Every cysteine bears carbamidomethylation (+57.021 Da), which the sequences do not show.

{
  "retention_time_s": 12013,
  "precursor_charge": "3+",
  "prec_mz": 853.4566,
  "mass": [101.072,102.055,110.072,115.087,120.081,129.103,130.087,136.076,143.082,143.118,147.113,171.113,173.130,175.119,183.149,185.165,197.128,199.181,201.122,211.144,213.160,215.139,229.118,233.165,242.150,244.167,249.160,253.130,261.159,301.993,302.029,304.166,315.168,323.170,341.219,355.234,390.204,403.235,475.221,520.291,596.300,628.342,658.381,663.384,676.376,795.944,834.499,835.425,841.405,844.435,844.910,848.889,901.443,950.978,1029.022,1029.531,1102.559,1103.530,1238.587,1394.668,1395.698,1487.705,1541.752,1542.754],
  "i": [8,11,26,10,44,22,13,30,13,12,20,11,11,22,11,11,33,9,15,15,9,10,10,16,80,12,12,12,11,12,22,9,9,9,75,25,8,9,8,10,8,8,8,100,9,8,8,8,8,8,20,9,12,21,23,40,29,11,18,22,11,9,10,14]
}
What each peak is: 147.113 [y1 +K] | 244.167 [y2 +P] | 341.219 [y3 +P] | 171.113 [y3++] | 663.384 [y6 +PPQ] | 1487.705 [y13] | 844.435 [y15++ +TV] | 901.443 [y16++ +N] | 950.978 [y17++ +V] | 1029.022 [y19++ +GV] | 1102.559 [y20++ +F] | 143.082 [b2 +AA] | 242.150 [b3 +V] | 355.234 [b4 +L] | 658.381 [b7 +FGV] | 129.103 [y1-H2O] | 130.087 [y1-NH3] | 835.425 [y15-H2O++] | 115.087 [a2] | 173.130 [internal TV-CO] | 185.165 [internal VL-CO] | 201.122 [internal TV] | 213.160 [internal VL] | 229.118 [internal LD] | 233.165 [internal LF-CO] | 261.159 [internal LF] | 304.166 [internal FGV] | 315.168 [internal VNT] | 323.170 [internal PPQ] | 403.235 [internal FGVV] | 101.072 [immonium Q] | 110.072 [immonium H] | 120.081 [immonium F] | 1029.531 [y19++ M+1]
Likeliest peptide: AAVLFGVVNTVACLDHLDPPQPPK
Assignment confidence: secure
Formula: C116H184N30O33S | Precursor mass error: +4.6 ppm | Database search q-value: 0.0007 | Protein match: Protein-cysteine N-palmitoyltransferase HHAT-like protein (HHATL, Q9HCP6) | Organism: Homo sapiens | Residues whose order the peaks leave open: G6-V7, T10-V11, A12-D18, P19-Q21

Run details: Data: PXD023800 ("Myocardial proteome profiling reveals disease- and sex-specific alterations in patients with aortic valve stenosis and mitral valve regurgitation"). The sample was sourced from Homo sapiens. Conditions of this sample: run type: pooled QC; method: Q Exactive HF-X, label-free data-dependent acquisition, unfractionated. Cleavage enzyme: trypsin. The spectra were recorded with HCD fragmentation.